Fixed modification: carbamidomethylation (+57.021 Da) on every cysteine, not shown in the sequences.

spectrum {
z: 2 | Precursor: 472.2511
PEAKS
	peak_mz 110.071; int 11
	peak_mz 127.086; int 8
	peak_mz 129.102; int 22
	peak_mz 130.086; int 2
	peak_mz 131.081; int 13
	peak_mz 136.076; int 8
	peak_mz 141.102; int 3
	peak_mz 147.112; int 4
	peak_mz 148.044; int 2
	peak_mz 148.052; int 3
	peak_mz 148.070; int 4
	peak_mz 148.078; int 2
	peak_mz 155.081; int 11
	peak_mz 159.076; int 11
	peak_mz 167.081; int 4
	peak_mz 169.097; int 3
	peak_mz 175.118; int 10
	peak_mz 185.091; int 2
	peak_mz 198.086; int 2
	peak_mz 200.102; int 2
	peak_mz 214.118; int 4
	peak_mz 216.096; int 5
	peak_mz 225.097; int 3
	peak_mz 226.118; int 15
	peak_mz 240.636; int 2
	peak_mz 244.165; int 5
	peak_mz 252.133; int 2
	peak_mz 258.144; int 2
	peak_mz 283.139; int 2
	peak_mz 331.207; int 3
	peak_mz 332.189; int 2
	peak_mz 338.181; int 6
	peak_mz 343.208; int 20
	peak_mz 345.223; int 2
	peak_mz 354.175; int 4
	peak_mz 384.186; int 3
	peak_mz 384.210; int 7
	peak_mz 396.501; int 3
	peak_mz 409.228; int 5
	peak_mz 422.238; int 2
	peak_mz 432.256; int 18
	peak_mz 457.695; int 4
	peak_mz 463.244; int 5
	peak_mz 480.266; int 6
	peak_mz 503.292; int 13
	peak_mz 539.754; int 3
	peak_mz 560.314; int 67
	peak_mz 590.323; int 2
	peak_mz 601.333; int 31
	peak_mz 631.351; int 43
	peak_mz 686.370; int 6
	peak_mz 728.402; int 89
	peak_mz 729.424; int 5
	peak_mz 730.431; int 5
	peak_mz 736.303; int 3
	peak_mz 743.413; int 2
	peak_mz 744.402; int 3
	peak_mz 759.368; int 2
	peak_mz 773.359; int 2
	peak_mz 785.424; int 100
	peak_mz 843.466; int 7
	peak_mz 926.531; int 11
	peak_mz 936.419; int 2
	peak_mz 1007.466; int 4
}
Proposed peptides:
1) SAGPAGATVGR, probability 99%
Mods: none
Formula: C38H66N14O14
Monoisotopic mass: 942.4883 Da
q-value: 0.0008
From protein: RAS protein activator like-3 (Rasal3, Q8C2K5)
Protein's organism: Mus musculus
Neutral mass: 942.488 Da
Stretches of unproven order: S1-A2, V9-G10
Peak assignments: {"127.086": "internal GP-CO", "131.081": "a2+", "141.102": "internal PA-CO", "155.081": "internal GP", "159.076": "b2+", "169.097": "internal PA", "175.118": "y1+", "198.086": "b3-H2O+", "200.102": "internal AGA", "216.096": "b3+", "226.118": "internal AGP", "258.144": "internal TVG", "283.139": "internal GPAG", "331.207": "y3+", "384.186": "b5+", "384.210": "y9-H2O++", "432.256": "y4+", "463.244": "precursor-H2O++", "503.292": "y5+", "560.314": "y6+", "631.351": "y7+", "728.402": "y8+", "785.424": "y9+"}

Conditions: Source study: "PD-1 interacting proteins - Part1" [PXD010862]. Organism: Mus musculus. Recorded for this sample: material: CD4+ effector T cells; extract: Strep-Tactin affinity purification of PD-1 complexes. The proteins were cleaved with trypsin. Source instrument: Orbitrap Fusion Lumos. Fragment peaks have been charge-reduced to 1+ wherever their charge could be determined.